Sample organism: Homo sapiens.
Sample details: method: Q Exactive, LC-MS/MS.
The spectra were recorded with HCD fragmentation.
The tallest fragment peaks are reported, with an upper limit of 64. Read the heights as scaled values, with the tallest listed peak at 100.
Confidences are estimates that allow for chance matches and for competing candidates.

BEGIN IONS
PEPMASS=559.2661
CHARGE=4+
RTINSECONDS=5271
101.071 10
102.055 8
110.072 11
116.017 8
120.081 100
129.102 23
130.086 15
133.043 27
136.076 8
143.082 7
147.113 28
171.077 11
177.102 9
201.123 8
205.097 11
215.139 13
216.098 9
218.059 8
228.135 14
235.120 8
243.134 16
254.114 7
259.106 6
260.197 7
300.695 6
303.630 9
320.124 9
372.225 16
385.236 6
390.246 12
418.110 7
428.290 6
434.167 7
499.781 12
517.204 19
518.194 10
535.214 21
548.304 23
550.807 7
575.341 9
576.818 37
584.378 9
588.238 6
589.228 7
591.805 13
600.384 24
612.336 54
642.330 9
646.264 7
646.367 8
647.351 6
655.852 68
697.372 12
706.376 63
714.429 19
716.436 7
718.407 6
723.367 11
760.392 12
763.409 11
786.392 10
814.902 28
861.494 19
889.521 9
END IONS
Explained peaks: 110.072 immonium H | 120.081 immonium F | 129.102 y1-H2O+ | 130.086 y1-NH3+ | 133.043 immonium C(cam) | 147.113 y1+ | 177.102 a2+ | 201.123 internal LS | 205.097 b2+ | 216.098 internal NT | 218.059 internal GC(cam) | 235.120 internal PH | 300.695 y5++ | 320.124 b3+ | 390.246 y3+ | 434.167 b4+ | 499.781 y8++ | 517.204 b5-H2O+ | 518.194 b5-NH3+ | 535.214 b5+ | 548.304 y9++ | 576.818 y10++ | 588.238 b6-H2O+ | 589.228 b6-NH3+ | 600.384 y5+ | 612.336 y11++ | 655.852 y12++ | 697.372 y13-H2O++ | 706.376 y13++ | 714.429 y6+ | 786.392 y14++ | 814.902 y15++ | 861.494 y7+
Top hit: FGDNTAGC(cam)TSAGPHFNPLSRK, 99%
Modified residues: carbamidomethylation on C8
Formula: C95H144N30O31S
Monoisotopic mass: 2233.0334 Da
Species: Homo sapiens